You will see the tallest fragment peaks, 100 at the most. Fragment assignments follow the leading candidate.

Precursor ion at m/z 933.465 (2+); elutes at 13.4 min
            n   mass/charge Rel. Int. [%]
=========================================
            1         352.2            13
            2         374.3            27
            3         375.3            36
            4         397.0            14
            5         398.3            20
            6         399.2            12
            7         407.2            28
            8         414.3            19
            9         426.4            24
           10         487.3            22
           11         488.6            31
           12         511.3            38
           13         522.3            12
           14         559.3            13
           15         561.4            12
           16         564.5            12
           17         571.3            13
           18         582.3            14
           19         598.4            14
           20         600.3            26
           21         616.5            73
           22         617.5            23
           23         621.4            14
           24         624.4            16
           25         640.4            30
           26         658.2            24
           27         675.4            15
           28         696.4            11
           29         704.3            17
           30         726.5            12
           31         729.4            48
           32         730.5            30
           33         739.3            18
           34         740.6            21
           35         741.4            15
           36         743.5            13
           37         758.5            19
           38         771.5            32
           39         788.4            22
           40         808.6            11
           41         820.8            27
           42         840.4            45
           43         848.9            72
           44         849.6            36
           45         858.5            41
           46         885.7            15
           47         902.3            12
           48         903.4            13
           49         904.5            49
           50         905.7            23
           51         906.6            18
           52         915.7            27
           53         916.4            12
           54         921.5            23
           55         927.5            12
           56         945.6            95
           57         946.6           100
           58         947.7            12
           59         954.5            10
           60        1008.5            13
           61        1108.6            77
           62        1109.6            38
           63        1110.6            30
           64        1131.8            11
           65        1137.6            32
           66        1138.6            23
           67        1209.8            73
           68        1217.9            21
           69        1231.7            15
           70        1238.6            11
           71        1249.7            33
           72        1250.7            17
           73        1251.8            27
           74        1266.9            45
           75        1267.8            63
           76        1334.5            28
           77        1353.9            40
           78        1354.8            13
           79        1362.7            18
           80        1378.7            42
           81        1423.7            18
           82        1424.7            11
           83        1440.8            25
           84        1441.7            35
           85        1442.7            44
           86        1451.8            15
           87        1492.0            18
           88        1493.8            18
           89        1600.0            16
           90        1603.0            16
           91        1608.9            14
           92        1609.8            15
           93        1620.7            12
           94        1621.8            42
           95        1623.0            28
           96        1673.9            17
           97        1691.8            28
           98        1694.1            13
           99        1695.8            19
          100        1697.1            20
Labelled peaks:
mz,ion
375.3,y3
616.5,y5
729.4,y6
858.5,y7
945.6,y8
1108.6,y9
1209.8,y10
1266.9,y11
1353.9,y12
1440.8,y13
1695.8,y16
426.4,b5
600.3,b7
758.5,b9
921.5,b10
1008.5,b11
1137.6,b12
1378.7,b14
1691.8,b17
598.4,y5-H2O
927.5,y8-H2O
1493.8,y14-H2O
582.3,b7-H2O
903.4,b10-H2O
1673.9,b17-H2O
398.3,a5
617.5,y5 iso1
1109.6,y9 iso1
1138.6,b12 iso1
1354.8,y12 iso1
Matches:
#1 GLPSASSGTYSQ[Deamidated]LQLQ[Deamidated]AR: 0.85
#2 GLPSASSGTYSQ[Deamidated]LQ[Deamidated]LQAR: 0.10
The doubt is over which residue is modified.
Mods: deamidation on Q12 and deamidation on Q16
Monoisotopic mass: 1864.9167 Da
Explained intensity: 38%
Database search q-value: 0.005
Organism: Rattus norvegicus

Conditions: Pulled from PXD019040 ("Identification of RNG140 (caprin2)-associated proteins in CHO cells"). In terms of species, the sample is from Rattus norvegicus. Sample details: strain: CHO; material: cells; genotype: stable expression of RNG140-GFP; treatment: anti-GFP immunoprecipitation; extract: immunoprecipitate, in-gel trypsin digest. The protease used was trypsin. Spectrometer: LTQ Orbitrap Elite. MS2 resolution: low (0.5 m/z tolerance).